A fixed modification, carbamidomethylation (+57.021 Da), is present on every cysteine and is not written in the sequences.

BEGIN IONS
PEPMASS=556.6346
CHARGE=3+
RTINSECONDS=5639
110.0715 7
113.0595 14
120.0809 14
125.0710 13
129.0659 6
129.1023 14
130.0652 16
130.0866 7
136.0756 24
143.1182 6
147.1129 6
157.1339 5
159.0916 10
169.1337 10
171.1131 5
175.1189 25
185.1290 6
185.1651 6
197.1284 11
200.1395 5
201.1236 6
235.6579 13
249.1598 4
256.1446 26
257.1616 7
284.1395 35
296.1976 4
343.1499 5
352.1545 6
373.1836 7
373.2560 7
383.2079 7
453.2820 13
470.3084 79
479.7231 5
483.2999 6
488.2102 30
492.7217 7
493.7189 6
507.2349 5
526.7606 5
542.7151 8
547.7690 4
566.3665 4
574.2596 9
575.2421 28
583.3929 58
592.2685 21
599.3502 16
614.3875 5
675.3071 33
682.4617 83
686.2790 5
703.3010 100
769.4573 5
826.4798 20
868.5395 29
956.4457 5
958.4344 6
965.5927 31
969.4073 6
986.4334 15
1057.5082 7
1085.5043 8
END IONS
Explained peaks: 175.1189: y1, 373.2560: y3, 470.3084: y4, 235.6579: y4++, 583.3929: y5, 682.4617: y6, 868.5395: y7, 965.5927: y8, 483.2999: y8++, 373.1836: b3, 488.2102: b4, 575.2421: b5, 703.3010: b6, 352.1545: b6++, 986.4334: b8, 493.7189: b8++, 1085.5043: b9, 257.1616: y2-NH3, 453.2820: y4-NH3, 566.3665: y5-NH3, 686.2790: b6-NH3, 343.1499: b6-H2O++, 969.4073: b8-NH3, 675.3071: a6, 958.4344: a8, 1057.5082: a9, 169.1337: int. PV-CO, 197.1284: int. PV, 256.1446: int. PW-CO, 284.1395: int. PW, 296.1976: int. PVV, 383.2079: int. PWV, 159.0916: imm W
Proposed peptides: {"RTDDSQPWVLPVVR": "very strong"}
Modified residues: none; Precursor error: +1.7 ppm; Bond coverage: 10 of 13; Protein's organism: Bos taurus; Peptide ends: one end was not made by the enzyme; Stretches of unproven order: R1-D3

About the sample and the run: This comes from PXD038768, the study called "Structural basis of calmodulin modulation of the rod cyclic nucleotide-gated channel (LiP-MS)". Material from Bos taurus was analysed. Rod outer segments in LiP buffer, calmodulin titration, 5 min proteinase K or water, boiled, deoxycholate, TCEP/iodoacetamide, trypsin/Lys-C, C18 cleanup; Easy-nLC 1200 C18 120 min gradient, Orbitrap Exploris 480, 41-window DIA; pooled DDA for library. Recorded for this sample: material: rod outer segment membranes. The digest was prepared with trypsin. Run on Orbitrap Exploris 480, fragmented with HCD.